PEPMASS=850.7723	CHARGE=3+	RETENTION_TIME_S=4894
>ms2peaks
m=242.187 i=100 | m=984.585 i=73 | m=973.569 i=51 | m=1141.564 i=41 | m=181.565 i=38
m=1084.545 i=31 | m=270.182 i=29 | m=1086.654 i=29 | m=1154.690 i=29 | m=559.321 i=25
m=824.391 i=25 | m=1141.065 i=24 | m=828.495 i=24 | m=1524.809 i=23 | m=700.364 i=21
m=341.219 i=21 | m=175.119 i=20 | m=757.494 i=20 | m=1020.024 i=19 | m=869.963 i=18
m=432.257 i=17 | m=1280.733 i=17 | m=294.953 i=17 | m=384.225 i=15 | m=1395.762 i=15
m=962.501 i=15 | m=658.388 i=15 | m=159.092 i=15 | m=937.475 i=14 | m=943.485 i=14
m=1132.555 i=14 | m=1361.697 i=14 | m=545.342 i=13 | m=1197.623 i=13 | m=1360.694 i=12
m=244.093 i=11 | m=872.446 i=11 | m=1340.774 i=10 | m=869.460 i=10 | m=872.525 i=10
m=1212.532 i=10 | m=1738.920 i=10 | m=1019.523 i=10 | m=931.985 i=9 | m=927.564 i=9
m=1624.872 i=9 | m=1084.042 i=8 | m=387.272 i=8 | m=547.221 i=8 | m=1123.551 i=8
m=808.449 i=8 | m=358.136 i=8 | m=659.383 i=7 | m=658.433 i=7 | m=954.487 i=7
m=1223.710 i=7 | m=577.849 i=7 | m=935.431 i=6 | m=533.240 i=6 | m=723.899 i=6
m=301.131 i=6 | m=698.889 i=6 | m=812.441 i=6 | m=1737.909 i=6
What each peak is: y(1) at 175.119; y(4) at 432.257; y(5) at 545.342; y(6) at 658.433; y(7) at 757.494; y(8) at 872.525; y(9) at 973.569; y(10) at 1086.654; y(11) at 1223.710; y(12) at 1280.733; y(13) at 1395.762; y(14) at 1524.809; y(15)^2+ at 812.441; y(16) at 1737.909; y(16)^2+ at 869.460; y(17)^2+ at 962.501; y(18)^2+ at 1019.523; y(19)^2+ at 1084.042; y(20)^2+ at 1141.065; b(2) at 270.182; b(3) at 384.225; y(20)-17^2+ at 1132.555; b(20)-17^2+ at 1123.551; a(2) at 242.187; int NE at 244.093; int NW at 301.131; int NEN at 358.136; W immonium at 159.092; y(16)^2+ 13C at 869.963; y(18)^2+ 13C at 1020.024; y(20)^2+ 13C at 1141.564; y(16) 13C at 1738.920
Suggested sequence: K[Acetyl]VNENWNVEDGHITDVLLGSLR
Match probability: 99%
Could also be: -
Chemical formula: C111H176N32O37 | Explained intensity: 54% | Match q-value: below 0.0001 | Taxon: Saccharomyces cerevisiae

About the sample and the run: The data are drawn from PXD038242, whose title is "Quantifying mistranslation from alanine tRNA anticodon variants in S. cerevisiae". Species of origin: Saccharomyces cerevisiae. Sample details: material: cells; medium: medium lacking leucine and uracil. Proteolysis: trypsin. Fragment spectra were generated by HCD and measured on Orbitrap Eclipse.